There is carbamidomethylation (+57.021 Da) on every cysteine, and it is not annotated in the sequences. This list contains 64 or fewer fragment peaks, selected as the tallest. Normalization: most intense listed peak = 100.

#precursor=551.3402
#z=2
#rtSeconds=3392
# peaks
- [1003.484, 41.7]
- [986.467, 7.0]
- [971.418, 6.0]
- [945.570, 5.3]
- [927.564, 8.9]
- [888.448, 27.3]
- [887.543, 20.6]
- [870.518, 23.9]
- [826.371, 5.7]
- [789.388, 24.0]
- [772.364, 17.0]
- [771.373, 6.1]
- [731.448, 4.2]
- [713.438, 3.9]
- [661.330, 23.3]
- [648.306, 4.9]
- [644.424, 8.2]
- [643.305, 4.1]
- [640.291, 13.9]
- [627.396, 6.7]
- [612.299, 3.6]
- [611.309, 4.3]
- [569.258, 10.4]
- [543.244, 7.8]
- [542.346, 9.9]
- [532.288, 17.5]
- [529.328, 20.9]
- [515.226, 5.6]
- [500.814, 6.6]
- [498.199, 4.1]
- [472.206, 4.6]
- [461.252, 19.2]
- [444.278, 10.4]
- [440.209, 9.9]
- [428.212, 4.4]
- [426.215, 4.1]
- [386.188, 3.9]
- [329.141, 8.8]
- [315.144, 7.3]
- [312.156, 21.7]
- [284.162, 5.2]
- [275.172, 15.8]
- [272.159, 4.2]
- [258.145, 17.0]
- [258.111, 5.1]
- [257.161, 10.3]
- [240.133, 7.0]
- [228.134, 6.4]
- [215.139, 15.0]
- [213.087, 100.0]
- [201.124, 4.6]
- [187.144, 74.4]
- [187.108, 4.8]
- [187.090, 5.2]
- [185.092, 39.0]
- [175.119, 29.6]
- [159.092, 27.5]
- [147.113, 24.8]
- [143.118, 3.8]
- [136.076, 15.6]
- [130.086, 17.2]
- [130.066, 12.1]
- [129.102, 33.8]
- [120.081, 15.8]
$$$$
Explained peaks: 175.12 -> y1+, 644.42 -> y5+, 887.54 -> y8+, 444.28 -> y8++, 500.81 -> y9++, 215.14 -> b2+, 272.16 -> b3+, 927.56 -> b9+, 627.40 -> y5-NH3+, 870.52 -> y8-NH3+, 187.14 -> a2+, 240.13 -> IGS-H2O internal, 258.15 -> IGS internal
Candidates, best first:
1) TIGSVTVIRR (99%)
PTMs: none | Molecular formula: C47H88N16O14 | Share of listed intensity explained: 25% | Backbone bonds with an ion: 5 of 9 | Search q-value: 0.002 | From protein: Inter-alpha-trypsin inhibitor heavy chain 3b, tandem duplicate 1 (LOC127372346, A0A8P4KPX1) | Residues: 801-810 | Organism: Dicentrarchus labrax | Residues the ladder does not order: S4-V5, T6-R9

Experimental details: Biological source: Dicentrarchus labrax. Recorded for this sample: material: blood serum. Peptides were generated by digestion with trypsin. The peptides were measured on Orbitrap Exploris 480.